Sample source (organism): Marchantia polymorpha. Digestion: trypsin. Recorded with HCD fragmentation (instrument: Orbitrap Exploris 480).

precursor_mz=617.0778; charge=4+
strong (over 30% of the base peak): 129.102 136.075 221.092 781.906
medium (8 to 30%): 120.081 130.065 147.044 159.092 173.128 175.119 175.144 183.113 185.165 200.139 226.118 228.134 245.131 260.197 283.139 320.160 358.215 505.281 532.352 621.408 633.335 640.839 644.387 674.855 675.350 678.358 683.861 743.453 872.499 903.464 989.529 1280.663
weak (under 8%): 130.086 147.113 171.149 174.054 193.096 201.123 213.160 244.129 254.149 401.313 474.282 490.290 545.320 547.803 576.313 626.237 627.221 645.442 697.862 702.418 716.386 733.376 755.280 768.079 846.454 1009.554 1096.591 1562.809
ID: YGVINLDKPANPSSHEVVAWIR, probability 0.99
Precursor error: -1.7 ppm; Share of listed intensity explained: 62%; Cleavages seen: 17 of 21; Observed mass: 2464.282 Da; Stretches of unproven order: N5-L6, D7-K8, P12-S13, W20-I21
Peak labels: y1 at 175.119, y3 at 474.282, y4 at 545.320, y5 at 644.387, y6 at 743.453, y7 at 872.499, y8 at 1009.554, y8^2+ at 505.281, y9 at 1096.591, y11 at 1280.663, y11^2+ at 640.839, y12^2+ at 697.862, y13^2+ at 733.376, y14 at 1562.809, y14^2+ at 781.906, y16^2+ at 903.464, y18^3+ at 678.358, y21^3+ at 768.079, y21^4+ at 576.313, b2 at 221.092, b3 at 320.160, b12-NH3^2+ at 633.335, a2 at 193.096, int(VI-CO) at 185.165, int(IN-CO) at 200.139, int(VI) at 213.160, int(IN) at 228.134, int(DK) at 244.129, int(PAN) at 283.139, imm. Y at 136.075, imm. W at 159.092